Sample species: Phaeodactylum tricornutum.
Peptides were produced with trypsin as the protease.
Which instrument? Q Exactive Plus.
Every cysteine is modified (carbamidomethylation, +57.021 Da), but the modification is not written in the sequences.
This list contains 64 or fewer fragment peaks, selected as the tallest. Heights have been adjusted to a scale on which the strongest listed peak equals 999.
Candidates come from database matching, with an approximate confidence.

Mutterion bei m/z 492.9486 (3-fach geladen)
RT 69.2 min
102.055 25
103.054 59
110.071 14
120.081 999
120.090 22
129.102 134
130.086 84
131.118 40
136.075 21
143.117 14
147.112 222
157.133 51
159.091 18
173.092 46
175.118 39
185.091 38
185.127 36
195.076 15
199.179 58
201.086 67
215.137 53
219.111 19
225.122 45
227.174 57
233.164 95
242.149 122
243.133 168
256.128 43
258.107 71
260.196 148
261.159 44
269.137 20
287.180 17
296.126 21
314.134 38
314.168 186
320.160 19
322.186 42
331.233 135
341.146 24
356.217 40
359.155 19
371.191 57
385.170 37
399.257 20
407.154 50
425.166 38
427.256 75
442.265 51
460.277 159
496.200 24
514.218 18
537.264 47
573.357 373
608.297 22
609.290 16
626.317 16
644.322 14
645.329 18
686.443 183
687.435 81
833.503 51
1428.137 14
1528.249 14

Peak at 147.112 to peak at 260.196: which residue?
Gap of 113.084 observed, consistent with residue mass 113.084 for leucine or isoleucine (L/I).

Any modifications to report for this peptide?
No modification to report.

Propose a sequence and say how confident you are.
LQETTAFLLEALK, 99%

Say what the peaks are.
y1 = 147.112 | y2 = 260.196 | y3 = 331.233 | y4 = 460.277 | y5 = 573.357 | y5++ = 287.180 | y6 = 686.443 | y7 = 833.503 | b2 = 242.149 | b3 = 371.191 | b6 = 644.322 | y1-H2O = 129.102 | y1-NH3 = 130.086 | y4-H2O = 442.265 | b2-NH3 = 225.122 | b6-H2O = 626.317 | AL-CO internal = 157.133 | TA internal = 173.092 | AL internal = 185.127 | LL-CO internal = 199.179 | EA internal = 201.086 | LE-CO internal = 215.137 | AF internal = 219.111 | LL internal = 227.174 | FL-CO internal = 233.164 | LE internal = 243.133 | QE internal = 258.107 | FL internal = 261.159 | LEA internal = 314.168 | TAF internal = 320.160 | QET-H2O internal = 341.146 | LLE internal = 356.217 | QET internal = 359.155 | LLEA internal = 427.256 | imm. E = 102.055 | imm. F = 120.081

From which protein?
Clathrin heavy chain (CHC, B7G4Y3), residues 546 to 558.